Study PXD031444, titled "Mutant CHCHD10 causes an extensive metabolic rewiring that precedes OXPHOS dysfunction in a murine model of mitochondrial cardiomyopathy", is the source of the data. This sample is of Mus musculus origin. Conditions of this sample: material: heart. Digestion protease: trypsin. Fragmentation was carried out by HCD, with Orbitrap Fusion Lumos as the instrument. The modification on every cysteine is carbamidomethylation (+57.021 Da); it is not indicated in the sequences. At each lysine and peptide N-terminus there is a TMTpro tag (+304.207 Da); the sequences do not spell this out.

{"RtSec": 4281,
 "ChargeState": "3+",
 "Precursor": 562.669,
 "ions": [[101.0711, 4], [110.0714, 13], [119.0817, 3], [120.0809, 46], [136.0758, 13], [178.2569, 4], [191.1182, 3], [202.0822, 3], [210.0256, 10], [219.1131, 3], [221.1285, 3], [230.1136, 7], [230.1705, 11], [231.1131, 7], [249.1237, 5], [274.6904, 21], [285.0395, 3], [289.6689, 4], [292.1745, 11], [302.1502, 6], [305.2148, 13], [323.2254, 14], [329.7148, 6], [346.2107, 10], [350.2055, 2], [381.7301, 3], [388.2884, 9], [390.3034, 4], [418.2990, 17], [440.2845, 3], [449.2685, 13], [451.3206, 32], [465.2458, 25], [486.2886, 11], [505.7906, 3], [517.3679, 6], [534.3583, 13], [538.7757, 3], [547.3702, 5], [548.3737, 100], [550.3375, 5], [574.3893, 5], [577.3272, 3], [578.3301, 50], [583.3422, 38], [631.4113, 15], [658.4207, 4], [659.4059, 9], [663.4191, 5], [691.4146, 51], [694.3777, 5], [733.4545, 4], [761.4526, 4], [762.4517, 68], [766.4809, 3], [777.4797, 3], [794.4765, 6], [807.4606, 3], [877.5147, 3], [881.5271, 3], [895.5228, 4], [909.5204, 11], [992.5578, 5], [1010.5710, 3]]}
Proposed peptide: CLLAFTQPK
Conf.: confident
Mods: only the fixed ones; Molecular formula: C65[13C]14H130N14[15N]4O19S; Monoisotopic mass: 1684.9831 Da; Explained intensity: 62%; Bond coverage: 8 of 8; Protein match: Tetranectin (Clec3b, P43025); Taxon: Mus musculus; Neutral mass: 1684.985 Da; Residues whose order the peaks leave open: none
Ion assignments:
- 101.0711: Q immonium
- 120.0809: F immonium
- 191.1182: internal AF-CO
- 219.1131: internal AF
- 221.1285: internal FT-CO
- 230.1136: internal TQ
- 231.1131: internal FT-H2O
- 249.1237: internal FT
- 274.6904: y2^2
- 305.2148: cleaved tag
- 451.3206: y1
- 465.2458: b1
- 548.3737: y2
- 550.3375: a2
- 578.3301: b2
- 658.4207: y3-H2O
- 659.4059: y3-NH3
- 663.4191: a3
- 691.4146: b3
- 762.4517: b4
- 777.4797: y4
- 881.5271: a5
- 909.5204: b5
- 992.5578: b6-H2O
- 1010.5710: b6